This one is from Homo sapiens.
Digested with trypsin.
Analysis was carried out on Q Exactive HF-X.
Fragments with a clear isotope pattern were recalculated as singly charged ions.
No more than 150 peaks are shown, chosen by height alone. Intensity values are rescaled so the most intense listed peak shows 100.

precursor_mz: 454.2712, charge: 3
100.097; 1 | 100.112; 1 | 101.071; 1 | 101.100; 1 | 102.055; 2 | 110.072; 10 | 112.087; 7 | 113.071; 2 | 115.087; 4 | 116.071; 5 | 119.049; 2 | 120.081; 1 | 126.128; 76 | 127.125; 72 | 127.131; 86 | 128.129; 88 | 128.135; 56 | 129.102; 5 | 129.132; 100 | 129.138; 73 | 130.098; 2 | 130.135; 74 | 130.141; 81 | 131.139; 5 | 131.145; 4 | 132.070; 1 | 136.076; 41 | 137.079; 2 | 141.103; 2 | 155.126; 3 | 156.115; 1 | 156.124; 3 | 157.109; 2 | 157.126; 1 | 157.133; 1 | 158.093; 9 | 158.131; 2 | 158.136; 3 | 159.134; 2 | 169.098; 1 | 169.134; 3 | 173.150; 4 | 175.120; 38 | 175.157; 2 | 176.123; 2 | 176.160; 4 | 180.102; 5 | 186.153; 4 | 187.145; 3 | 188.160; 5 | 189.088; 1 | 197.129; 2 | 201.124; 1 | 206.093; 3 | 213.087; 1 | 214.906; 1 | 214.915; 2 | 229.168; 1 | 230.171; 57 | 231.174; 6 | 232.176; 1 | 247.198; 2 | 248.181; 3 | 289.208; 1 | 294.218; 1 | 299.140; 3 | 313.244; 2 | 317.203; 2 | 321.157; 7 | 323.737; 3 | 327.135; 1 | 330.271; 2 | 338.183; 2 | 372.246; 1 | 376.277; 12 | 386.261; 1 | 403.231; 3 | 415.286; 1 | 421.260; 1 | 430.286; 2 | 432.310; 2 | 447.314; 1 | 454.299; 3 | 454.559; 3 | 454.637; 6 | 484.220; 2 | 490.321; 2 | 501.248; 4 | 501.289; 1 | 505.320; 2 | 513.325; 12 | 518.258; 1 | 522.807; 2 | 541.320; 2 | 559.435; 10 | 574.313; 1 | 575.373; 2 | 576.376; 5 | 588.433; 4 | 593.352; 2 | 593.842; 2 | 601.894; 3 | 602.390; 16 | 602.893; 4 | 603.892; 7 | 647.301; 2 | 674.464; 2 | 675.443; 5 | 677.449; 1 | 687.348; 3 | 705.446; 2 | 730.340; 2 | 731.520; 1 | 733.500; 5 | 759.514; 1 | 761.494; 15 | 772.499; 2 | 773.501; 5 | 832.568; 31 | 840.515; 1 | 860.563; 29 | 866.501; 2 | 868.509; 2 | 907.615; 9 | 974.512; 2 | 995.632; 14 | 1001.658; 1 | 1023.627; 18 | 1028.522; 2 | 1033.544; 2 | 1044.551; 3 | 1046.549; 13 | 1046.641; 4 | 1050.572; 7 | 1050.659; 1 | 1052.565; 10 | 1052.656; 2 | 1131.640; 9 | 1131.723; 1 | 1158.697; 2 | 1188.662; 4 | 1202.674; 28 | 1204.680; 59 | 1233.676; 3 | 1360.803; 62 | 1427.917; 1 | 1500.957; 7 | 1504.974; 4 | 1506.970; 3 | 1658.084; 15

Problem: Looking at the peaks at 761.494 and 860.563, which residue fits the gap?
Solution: The distance between the peaks is 99.069, which fits the residue mass of valine (V), 99.068.

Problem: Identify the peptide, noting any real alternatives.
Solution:
- [TMT6plex]-SK[TMT6plex]SVYYR, 0.99

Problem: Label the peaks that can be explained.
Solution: 112.09 = Imm-R-17, 126.13 = reporter ion, 127.13 = reporter ion, 127.13 = reporter ion, 128.13 = reporter ion, 128.14 = reporter ion, 129.13 = reporter ion, 129.14 = reporter ion, 130.14 = reporter ion, 130.14 = reporter ion, 131.14 = reporter ion, 131.15 = reporter ion, 136.08 = Imm-Y, 137.08 = Imm-Y isotope, 157.11 = y1-18, 158.09 = y1-17, 175.12 = y1, 176.12 = y1 isotope, 230.17 = whole tag, 231.17 = whole tag isotope, 232.18 = whole tag 2nd isotope, 289.21 = a1, 317.20 = b1, 321.16 = y2-17, 338.18 = y2, 372.25 = b3-18^2, 484.22 = y3-17, 501.25 = y3, 522.81 = y6^2, 674.46 = b2, 687.35 = y5, 733.50 = a3, 761.49 = b3, 832.57 = a4, 860.56 = b4, 995.63 = a5, 1023.63 = b5, 1360.80 = prec

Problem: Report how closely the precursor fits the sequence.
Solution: The error is +0.1 ppm relative to the theoretical m/z of 454.2712.

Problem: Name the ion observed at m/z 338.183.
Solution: mz=338.183; ion=y2; description=the last 2 residues (YR), charge 1+

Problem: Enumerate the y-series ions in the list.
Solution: y1, y2, y3, y5 and y6.